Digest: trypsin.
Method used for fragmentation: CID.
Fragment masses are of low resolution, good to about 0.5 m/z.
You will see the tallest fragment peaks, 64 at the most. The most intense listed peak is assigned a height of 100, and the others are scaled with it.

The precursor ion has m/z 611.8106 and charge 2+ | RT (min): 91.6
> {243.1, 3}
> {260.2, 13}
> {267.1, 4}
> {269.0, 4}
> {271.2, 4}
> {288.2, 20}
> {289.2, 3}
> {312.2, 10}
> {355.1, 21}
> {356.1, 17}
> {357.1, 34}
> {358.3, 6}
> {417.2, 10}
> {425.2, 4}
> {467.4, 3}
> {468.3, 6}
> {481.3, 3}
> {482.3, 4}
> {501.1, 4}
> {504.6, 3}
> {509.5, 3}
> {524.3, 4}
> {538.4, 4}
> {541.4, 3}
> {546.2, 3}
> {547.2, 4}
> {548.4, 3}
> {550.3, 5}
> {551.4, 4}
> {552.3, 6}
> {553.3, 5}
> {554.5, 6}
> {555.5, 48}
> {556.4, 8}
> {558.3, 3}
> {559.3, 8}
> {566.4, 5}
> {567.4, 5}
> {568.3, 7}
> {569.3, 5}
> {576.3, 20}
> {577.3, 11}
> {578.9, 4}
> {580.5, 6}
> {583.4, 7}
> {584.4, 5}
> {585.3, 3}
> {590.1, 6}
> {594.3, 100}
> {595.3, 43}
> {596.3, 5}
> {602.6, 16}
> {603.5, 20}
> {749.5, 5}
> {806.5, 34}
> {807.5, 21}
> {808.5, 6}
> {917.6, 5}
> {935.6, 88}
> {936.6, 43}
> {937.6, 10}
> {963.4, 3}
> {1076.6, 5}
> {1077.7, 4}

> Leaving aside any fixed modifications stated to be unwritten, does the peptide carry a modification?
Yes, it carries propionamide on C2.

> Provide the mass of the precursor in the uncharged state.
With 1.00728 as the proton mass, (m/z − 1.00728) × 2 = 1221.607 Da.

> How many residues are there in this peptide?
It has 10 residues.

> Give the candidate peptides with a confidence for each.
LC(pam)EGFNEVLK [good, 90%]

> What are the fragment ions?
935.6 y8 | 555.5 y9++ | 936.6 y8 13C | 806.5 y7 | 807.5 y7 13C | 288.2 b2 | 260.2 a2 or y2 | 417.2 b3 | 468.3 y8++ | 1076.6 b9 | 749.5 y6 | 1077.7 b9 13C | 963.4 b8 | 243.1 y2-NH3

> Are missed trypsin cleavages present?
No site was missed.

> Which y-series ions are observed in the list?
y6, y7, y8 and y9.

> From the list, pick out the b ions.
b2, b3, b8 and b9.